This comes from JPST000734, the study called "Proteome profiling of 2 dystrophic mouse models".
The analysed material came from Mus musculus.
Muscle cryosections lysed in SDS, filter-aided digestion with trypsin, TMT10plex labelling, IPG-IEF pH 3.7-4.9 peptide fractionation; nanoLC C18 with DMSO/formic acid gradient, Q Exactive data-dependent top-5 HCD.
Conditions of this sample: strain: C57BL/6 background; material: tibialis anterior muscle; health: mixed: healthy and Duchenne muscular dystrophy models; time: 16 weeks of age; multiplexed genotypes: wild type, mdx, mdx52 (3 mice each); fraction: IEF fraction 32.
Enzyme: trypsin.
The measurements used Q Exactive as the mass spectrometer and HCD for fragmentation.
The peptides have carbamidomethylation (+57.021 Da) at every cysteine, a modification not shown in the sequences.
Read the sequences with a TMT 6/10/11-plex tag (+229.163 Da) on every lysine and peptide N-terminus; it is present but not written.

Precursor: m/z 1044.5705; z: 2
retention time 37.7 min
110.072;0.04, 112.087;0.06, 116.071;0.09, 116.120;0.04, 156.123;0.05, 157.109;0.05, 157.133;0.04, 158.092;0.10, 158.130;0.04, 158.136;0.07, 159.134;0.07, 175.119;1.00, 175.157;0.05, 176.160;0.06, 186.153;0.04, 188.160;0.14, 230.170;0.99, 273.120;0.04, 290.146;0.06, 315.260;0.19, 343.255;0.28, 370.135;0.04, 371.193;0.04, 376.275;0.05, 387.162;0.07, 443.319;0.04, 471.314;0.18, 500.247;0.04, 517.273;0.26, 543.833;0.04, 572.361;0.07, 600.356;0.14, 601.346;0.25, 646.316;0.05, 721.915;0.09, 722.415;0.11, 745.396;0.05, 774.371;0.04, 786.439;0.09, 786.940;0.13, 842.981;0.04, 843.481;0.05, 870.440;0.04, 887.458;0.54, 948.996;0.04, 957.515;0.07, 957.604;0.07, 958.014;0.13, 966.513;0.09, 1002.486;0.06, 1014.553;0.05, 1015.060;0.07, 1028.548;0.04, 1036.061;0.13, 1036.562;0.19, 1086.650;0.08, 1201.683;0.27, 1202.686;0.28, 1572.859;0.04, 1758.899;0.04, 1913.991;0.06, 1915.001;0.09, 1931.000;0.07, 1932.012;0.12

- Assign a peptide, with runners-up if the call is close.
  LQEKEDLQELNDR (99%)

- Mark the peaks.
  112.087 -> imm(R-NH3), 157.109 -> y1-H2O, 158.092 -> y1-NH3, 175.119 -> y1, 230.170 -> tag ion, 273.120 -> y2-NH3, 290.146 -> y2, 315.260 -> a1, 343.255 -> b1, 371.193 -> int LQE, 387.162 -> y3-NH3, 443.319 -> a2, 471.314 -> b2, 500.247 -> y4-NH3, 517.273 -> y4, 572.361 -> a3, 600.356 -> b3, 601.346 -> b6++, 646.316 -> y5, 721.915 -> b8++, 722.415 -> b8++ 13C, 774.371 -> y6, 786.439 -> b9++, 786.940 -> b9++ 13C, 842.981 -> b10++, 843.481 -> b10++ 13C, 870.440 -> y7-NH3, 887.458 -> y7, 948.996 -> b12-NH3++, 957.515 -> b12++, 958.014 -> b12++ 13C, 1002.486 -> y8, 1036.061 -> precursor-NH3++, 1036.562 -> precursor-NH3++ 13C, 1086.650 -> b5, 1201.683 -> b6, 1202.686 -> b6 13C

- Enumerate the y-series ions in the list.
  y1, y2, y4, y5, y6, y7 and y8.